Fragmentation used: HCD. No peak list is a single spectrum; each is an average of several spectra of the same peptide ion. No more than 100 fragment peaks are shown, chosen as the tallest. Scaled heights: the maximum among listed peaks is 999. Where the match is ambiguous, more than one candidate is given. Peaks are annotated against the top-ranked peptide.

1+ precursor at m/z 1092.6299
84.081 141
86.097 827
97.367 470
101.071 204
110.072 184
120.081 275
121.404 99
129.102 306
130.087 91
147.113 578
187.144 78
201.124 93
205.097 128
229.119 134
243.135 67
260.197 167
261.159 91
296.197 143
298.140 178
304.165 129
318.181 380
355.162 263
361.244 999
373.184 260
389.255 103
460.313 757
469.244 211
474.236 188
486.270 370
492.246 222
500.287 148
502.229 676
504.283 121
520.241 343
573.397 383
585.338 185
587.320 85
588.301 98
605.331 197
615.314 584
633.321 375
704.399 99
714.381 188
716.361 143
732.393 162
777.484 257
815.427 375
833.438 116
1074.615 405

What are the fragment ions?
84.081 [imm(K-17)] | 86.097 [imm(L/I)] | 120.081 [imm(F)] | 129.102 [y1-18] | 147.113 [y1] | 201.124 [int. VT] | 205.097 [int. GF] | 260.197 [y2] | 261.159 [int. FL] | 304.165 [int. VGF] | 318.181 [int. GFL] | 361.244 [y3] | 460.313 [y4] | 492.246 [a5] | 502.229 [b5-18] | 520.241 [b5] | 573.397 [y5] | 605.331 [a6] | 615.314 [b6-18] | 633.321 [b6] | 704.399 [a7] | 714.381 [b7-18] | 732.393 [b7] | 777.484 [y7] | 815.427 [b8-18] | 833.438 [b8] | 1074.615 [p-18]

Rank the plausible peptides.
ESVGFLVTIK
Match confidence: near certain, 99%

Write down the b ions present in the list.
b5, b6, b7 and b8.

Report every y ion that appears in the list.
y1, y2, y3, y4, y5 and y7.